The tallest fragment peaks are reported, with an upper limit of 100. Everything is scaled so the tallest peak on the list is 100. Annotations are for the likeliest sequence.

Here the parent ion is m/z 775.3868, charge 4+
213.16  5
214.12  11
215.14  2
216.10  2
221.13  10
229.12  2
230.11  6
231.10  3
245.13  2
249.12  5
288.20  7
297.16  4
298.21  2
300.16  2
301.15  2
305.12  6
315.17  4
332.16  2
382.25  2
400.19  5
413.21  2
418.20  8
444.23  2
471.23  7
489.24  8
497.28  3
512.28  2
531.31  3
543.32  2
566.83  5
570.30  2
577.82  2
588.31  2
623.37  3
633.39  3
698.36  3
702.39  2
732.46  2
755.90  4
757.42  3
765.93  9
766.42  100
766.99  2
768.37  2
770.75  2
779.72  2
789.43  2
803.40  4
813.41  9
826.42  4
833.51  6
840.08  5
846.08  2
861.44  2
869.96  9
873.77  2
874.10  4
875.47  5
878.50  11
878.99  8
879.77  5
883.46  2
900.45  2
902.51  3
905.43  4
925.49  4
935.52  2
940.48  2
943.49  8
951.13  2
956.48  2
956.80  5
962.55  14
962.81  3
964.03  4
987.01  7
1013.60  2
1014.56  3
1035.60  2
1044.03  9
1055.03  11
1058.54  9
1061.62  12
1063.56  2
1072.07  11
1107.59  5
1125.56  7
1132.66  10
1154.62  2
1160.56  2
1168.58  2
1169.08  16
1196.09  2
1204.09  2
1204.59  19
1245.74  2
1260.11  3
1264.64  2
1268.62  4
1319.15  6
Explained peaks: {"y5": 768.37, "y6": 905.43, "y8": 1154.62, "y8++": 577.82, "y11++": 755.90, "y12++": 813.41, "y13++": 869.96, "y14++": 943.49, "y15++": 987.01, "y16++": 1044.03, "y17++": 1125.56, "y18++": 1169.08, "y18+++": 779.72, "y19++": 1204.59, "y19+++": 803.40, "y20++": 1268.62, "y20+++": 846.08, "y21++": 1319.15, "y21+++": 879.77, "b2": 214.12, "b3": 315.17, "y13-NH3++": 861.44, "y18-NH3++": 1160.56, "y19-NH3++": 1196.09, "y20-NH3++": 1260.11, "b3-H2O": 297.16, "b4-H2O": 444.23, "internal TQA": 301.15}
Candidate: NVTFTQASYNSFIDLQDK[Label:13C(6)15N(2)]LHQNIC[Nethylmaleimide]R[Label:13C(6)15N(4)]
Probability: 99%
Explained intensity: 28%
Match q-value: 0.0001
From protein: Phenylalanine--tRNA ligase beta subunit (beta-PheRS, Q9VCA5)
Position in protein: 128-152
Organism: Drosophila melanogaster
Neutral mass: 3097.518 Da

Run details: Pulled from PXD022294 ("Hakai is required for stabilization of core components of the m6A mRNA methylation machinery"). The specimen is from Drosophila melanogaster. Sample details: strain: S2R+; material: cells; silac mix: Hakai knockdown (heavy) vs lacZ control knockdown (light), forward. The protein sample was treated with trypsin for digestion. Setup: Q Exactive Plus, HCD.